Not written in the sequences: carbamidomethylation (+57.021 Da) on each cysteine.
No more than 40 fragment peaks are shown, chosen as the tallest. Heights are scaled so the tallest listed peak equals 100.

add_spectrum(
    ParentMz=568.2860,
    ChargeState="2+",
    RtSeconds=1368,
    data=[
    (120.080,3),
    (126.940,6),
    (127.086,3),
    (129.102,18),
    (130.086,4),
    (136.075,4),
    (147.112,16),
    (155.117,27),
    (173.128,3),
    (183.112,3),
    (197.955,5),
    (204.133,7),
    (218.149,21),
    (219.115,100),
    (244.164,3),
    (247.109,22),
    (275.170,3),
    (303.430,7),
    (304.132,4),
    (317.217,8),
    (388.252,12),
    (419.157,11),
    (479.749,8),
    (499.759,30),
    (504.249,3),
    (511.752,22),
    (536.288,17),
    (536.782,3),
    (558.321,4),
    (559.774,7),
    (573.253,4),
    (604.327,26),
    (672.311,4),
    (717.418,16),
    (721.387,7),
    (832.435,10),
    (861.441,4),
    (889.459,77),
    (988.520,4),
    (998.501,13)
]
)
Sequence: M[+15.9949]VGDISEAVAK (high, 99%)
Molecular formula: C47H82N12O18S | Calculated mass: 1134.5591 Da | Mass error: -1.4 ppm | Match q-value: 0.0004 | Source protein: ATP synthase subunit beta (ATP5B, A0A2B4SJB0) | Position in protein: 523-533 | Organism: Stylophora pistillata | Measured neutral mass: 1134.557 Da | Residues the ladder does not order: S6-E7
Marked peaks:
y1-H2O 129.102
y1-NH3 130.086
y1 147.112
b2-CH4SO 183.112
y2 218.149
a2 219.115
b2 247.109
b3 304.132
y3 317.217
y4 388.252
b4 419.157
precursor-CH4SO++ 536.288
precursor-NH3++ 559.774
y6 604.327
y7 717.418
y8 832.435
y9 889.459
y10 988.520

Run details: Proteolysis was carried out with trypsin. Fragmented by HCD.